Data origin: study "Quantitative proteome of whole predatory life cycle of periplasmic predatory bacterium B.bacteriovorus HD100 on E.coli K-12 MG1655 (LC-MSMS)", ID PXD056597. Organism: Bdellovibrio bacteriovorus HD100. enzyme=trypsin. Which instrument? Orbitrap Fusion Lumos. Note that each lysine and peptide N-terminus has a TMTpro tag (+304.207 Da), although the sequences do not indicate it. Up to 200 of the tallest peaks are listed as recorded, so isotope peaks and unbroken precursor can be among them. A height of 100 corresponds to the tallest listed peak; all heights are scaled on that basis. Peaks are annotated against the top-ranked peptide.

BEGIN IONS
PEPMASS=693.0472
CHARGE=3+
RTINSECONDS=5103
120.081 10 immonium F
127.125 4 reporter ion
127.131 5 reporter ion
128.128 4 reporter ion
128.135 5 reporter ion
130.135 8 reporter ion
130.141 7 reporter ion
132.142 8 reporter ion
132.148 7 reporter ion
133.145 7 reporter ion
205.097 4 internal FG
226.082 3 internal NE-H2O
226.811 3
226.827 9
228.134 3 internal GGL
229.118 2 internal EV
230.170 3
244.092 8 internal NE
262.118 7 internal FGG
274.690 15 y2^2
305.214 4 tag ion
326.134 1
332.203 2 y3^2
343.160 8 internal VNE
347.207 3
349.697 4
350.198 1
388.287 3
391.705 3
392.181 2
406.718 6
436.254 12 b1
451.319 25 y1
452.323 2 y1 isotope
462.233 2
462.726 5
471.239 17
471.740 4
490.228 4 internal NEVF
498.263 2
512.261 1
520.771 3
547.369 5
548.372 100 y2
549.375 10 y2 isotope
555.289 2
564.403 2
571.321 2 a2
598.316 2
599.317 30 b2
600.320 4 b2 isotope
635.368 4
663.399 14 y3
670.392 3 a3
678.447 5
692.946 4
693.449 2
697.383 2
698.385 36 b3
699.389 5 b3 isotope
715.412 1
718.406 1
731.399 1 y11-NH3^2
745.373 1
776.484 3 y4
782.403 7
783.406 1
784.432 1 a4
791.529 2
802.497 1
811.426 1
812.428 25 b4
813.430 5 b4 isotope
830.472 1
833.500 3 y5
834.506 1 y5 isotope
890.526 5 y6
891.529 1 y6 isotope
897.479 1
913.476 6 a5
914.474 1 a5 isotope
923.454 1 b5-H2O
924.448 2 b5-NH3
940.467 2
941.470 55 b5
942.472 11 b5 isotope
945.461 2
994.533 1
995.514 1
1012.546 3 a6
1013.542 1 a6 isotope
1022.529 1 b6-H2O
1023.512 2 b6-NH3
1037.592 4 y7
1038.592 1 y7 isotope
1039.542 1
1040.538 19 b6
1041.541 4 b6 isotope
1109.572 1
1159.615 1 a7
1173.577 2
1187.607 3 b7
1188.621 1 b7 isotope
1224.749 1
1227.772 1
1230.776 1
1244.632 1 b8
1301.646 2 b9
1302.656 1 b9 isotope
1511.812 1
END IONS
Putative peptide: MYVNEVFGGLDPK
Assignment confidence: secure, 99%
PTMs: only the fixed ones
Molecular formula: C83[13C]14H151N17[15N]4O26S
Calculated monoisotopic mass: 2076.1211 Da
Precursor mass error: -0.6 ppm
Bond coverage: 12 of 12
Protein: GTP cyclohydrolase 1 (folE, Q6MK87)
Order not shown by the fragments: none
Likely interfering peptide: GTTAM[+15.9949]YLDLINIK/3 at m/z 693.07, with y2 564.403, b4 635.368, y3 678.447, b5 782.403, y4 791.529, b6 945.461, b8 1173.577